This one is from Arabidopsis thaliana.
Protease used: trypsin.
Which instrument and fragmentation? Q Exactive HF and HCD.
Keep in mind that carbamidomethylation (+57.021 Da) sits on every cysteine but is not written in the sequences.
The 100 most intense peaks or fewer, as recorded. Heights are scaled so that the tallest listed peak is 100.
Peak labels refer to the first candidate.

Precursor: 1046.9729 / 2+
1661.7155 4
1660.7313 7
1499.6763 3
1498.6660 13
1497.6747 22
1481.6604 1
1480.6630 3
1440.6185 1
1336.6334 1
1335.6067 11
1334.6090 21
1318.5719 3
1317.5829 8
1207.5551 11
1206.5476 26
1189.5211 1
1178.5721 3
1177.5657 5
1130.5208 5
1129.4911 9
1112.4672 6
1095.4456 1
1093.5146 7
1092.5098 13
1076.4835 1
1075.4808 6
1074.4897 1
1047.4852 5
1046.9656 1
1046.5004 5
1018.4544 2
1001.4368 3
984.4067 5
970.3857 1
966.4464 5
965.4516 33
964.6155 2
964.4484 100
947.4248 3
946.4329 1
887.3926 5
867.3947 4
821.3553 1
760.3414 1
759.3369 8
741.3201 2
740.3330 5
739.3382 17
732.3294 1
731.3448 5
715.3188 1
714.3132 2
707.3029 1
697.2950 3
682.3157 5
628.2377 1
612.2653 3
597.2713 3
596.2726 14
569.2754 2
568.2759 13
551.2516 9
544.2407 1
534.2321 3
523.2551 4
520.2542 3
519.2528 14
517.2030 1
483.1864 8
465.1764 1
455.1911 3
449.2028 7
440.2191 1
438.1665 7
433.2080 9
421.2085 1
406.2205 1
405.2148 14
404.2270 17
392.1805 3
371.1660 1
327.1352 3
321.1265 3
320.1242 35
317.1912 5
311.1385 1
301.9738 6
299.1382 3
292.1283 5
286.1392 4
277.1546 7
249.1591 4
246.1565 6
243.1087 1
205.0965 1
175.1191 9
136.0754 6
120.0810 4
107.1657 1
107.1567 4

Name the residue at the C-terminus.
R, that is, arginine.

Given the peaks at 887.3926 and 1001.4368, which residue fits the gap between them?
Gap of 114.0442 observed, consistent with residue mass 114.0429 for asparagine (N).

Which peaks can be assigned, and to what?
| m/z | ion |
|---|---|
| 175.12 | y1 |
| 246.16 | y2 |
| 317.19 | y3 |
| 404.23 | y4 |
| 519.25 | y5 |
| 682.32 | y6 |
| 739.34 | y7 |
| 867.39 | y8 |
| 964.45 | y9 |
| 1092.51 | y10 |
| 1206.55 | y11 |
| 1334.61 | y12 |
| 1497.67 | y13 |
| 1660.73 | y14 |
| 205.10 | b2 |
| 320.12 | b3 |
| 433.21 | b4 |
| 596.27 | b5 |
| 759.34 | b6 |
| 887.39 | b7 |
| 1001.44 | b8 |
| 1129.49 | b9 |
| 946.43 | y9-H2O |
| 947.42 | y9-NH3 |
| 1074.49 | y10-H2O |
| 1075.48 | y10-NH3 |
| 1189.52 | y11-NH3 |
| 1317.58 | y12-NH3 |
| 741.32 | b6-H2O |
| 984.41 | b8-NH3 |
| 1112.47 | b9-NH3 |
| 292.13 | a3 |
| 405.21 | a4 |
| 568.28 | a5 |
| 731.34 | a6 |
| 1046.97 | prec++ |
| 243.11 | int QN |
| 249.16 | int LY-CO |
| 277.15 | int LY |
| 286.14 | int GDL |
| 299.14 | int YY-CO |
| 327.14 | int YY |
| 371.17 | int QNQ |
| 392.18 | int DLY |
| 440.22 | int LYY |
| 449.20 | int GDLY |
| 455.19 | int YYQ |
| 534.23 | int YQNQ |
| 120.08 | Imm-F |
| 136.08 | Imm-Y |
| 321.13 | b3 isotope |
| 406.22 | a4 isotope |
| 520.25 | y5 isotope |
| 569.28 | a5 isotope |
| 597.27 | b5 isotope |
| 760.34 | b6 isotope |
| 965.45 | y9 isotope |
| 966.45 | y9 2nd isotope |
| 1076.48 | y10-NH3 isotope |
| 1093.51 | y10 isotope |
| 1207.56 | y11 isotope |
| 1335.61 | y12 isotope |
| 1498.67 | y13 isotope |
| 1499.68 | y13 2nd isotope |

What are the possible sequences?
FGDLYYQNQPQGYDSAAR, 99%